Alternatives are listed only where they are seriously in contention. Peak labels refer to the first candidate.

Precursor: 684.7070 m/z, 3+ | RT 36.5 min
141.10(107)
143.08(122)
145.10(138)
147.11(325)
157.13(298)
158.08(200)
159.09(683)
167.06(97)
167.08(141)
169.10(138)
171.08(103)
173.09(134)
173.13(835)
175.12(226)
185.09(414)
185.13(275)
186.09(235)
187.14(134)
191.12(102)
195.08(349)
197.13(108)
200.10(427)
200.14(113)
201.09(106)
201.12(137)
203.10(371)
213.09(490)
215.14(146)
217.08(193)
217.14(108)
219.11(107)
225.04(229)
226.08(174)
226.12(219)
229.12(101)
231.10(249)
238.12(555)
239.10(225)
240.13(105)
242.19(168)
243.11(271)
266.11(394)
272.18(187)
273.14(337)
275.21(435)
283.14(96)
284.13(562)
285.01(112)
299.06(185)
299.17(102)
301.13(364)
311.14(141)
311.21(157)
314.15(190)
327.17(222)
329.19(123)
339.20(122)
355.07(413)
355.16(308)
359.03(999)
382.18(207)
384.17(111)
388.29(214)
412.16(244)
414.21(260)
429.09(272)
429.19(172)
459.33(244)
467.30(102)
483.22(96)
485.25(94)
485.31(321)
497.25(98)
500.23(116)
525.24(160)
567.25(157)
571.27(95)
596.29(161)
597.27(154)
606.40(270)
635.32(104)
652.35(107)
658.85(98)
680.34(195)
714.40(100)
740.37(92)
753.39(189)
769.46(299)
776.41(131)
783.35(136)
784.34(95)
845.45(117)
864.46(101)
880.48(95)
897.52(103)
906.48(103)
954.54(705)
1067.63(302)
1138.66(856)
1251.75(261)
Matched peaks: 147.11: y1 +K | 275.21: y2 +K | 388.29: y3 +I | 459.33: y4 +A | 606.40: y5 +F | 769.46: y6 +Y | 897.52: y7 +Q | 954.54: y8 +G | 1067.63: y9 +L | 1138.66: y10 +A | 1251.75: y11 +I | 231.10: b2 +ET | 213.09: b2-H2O | 284.13: b3-H2O | 355.16: b4-H2O | 483.22: b5-H2O | 597.27: b6-H2O | 783.35: b7-H2O | 203.10: a2 | 299.17: internal LGQ | 314.15: internal AQN | 382.18: internal YFA | 414.21: internal NWI | 485.25: internal NWIA | 500.23: internal AQNW | 159.09: imm W
Proposed sequence: ETAAQNWIALGQYFAIKK - 0.99
Mods: none; Formula: C96H146N24O26; Error: +7.4 ppm; Explained intensity: 35%; Cleavages seen: 12 of 17

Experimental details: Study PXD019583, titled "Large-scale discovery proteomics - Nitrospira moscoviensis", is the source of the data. The sample was obtained from Nitrospira moscoviensis. Deep discovery proteomics of the nitrite-oxidizing bacterium Nitrospira moscoviensis grown on nitrite in a membrane bioreactor, to confirm expression of a genome-scale metabolic model. A soluble/whole-cell protein digest was split into 8 high pH reversed-phase fractions, and a membrane protein fraction was digested with five protease schemes; each was injected in duplicate. Protease for the digest: trypsin. Spectra were acquired on Q Exactive.